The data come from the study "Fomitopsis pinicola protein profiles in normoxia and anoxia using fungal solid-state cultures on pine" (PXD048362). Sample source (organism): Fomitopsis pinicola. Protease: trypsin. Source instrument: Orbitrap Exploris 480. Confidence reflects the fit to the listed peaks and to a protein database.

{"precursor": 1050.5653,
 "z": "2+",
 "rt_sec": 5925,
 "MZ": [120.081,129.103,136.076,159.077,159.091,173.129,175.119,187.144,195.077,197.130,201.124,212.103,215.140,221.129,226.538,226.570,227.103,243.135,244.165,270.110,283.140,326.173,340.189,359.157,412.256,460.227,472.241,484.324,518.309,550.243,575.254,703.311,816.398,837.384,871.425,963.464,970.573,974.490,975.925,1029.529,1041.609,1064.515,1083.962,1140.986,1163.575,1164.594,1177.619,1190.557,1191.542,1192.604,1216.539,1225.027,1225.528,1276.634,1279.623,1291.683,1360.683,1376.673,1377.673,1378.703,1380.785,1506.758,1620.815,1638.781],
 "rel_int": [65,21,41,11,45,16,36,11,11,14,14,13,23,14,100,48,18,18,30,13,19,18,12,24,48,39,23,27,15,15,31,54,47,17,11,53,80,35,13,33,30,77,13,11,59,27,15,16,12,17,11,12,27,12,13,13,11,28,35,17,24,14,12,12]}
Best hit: DTAAIIVETVLGEGGYVPAPK
Conf.: 0.90
Formula: C95H154N22O31
Monoisotopic mass: 2099.1150 Da
Precursor mass error: +0.5 ppm
Matched intensity: 14%
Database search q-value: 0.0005
Precursor neutral mass: 2099.116 Da
Matched peaks: 129.103 = y1-H2O+; 136.076 = imm(Y); 244.165 = y2+; 270.110 = b3-H2O+; 359.157 = b4+; 412.256 = y4+; 472.241 = b5+; 974.490 = y10+